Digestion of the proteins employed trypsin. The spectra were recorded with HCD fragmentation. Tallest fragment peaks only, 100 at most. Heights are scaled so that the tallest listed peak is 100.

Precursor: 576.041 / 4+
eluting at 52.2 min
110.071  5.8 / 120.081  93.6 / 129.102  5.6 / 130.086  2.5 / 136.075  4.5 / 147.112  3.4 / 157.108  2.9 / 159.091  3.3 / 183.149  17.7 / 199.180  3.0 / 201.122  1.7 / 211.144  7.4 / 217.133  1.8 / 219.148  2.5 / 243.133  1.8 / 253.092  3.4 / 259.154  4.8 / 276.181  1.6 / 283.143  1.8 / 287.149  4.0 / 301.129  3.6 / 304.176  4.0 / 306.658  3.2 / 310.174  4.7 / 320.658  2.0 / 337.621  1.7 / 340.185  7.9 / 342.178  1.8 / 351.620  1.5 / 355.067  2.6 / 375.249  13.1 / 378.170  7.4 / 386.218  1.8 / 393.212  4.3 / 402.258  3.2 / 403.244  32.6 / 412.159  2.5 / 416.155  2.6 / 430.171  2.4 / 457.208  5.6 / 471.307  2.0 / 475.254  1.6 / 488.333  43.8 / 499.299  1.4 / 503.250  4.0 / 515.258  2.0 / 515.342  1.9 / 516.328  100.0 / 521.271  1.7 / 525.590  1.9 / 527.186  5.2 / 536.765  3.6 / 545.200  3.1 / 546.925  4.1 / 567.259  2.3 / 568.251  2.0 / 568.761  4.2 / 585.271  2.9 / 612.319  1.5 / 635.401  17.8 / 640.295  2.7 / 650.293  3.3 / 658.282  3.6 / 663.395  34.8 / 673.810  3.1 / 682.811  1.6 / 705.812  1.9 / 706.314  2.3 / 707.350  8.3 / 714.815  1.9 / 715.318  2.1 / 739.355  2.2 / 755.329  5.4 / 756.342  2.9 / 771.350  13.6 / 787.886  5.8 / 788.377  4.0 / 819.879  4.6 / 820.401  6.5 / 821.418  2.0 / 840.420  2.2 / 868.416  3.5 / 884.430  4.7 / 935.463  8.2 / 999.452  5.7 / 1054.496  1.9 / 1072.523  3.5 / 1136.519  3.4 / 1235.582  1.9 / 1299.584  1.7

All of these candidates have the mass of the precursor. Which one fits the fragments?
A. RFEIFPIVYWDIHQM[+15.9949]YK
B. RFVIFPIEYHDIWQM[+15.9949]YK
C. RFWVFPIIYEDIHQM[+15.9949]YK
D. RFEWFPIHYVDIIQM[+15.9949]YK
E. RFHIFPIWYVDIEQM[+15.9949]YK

(B)
Number of matched b and y ions: 9 for A, 18 for B, 5 for C, 5 for D and 5 for E.

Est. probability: 99%
Peak identities:
516.328  b4
120.081  imm F
488.333  a4
663.395  b5
403.244  b3
635.401  a5
183.149  internal-PI-CO
771.350  y5
375.249  a3
707.350  y5-CH4SO
935.463  y7-CH4SO
340.185  internal-PIE
211.144  internal-PI
787.886  y12-CH4SO^2
110.071  imm H
999.452  y7
129.102  y1-H2O
457.208  y3
755.329  internal-PIEYHD
884.430  y6
310.174  y2
819.879  y12^2
136.075  imm Y
393.212  y3-CH4SO
568.761  y8^2
546.925  y12^3
304.176  b2
503.250  internal-PIEY
287.149  b2-NH3
536.765  y8-CH4SO^2
301.129  internal-YH
1072.523  y8-CH4SO
253.092  internal-HD
147.112  y1
1136.519  y8
650.293  y9^2
159.091  imm W
545.200  internal-EYHD
585.271  y4
416.155  internal-YHD
130.086  y1-NH3
412.159  internal-EYH-H2O
430.171  internal-EYH
706.314  y10-H2O^2 M+1
567.259  y4-H2O
715.318  y10^2 M+1
705.812  y10-H2O^2
714.815  y10^2
1235.582  y9-CH4SO
386.218  b3-NH3
243.133  internal-IE
521.271  y4-CH4SO
1299.584  y9
682.811  y10-CH4SO^2
276.181  a2
499.299  b4-NH3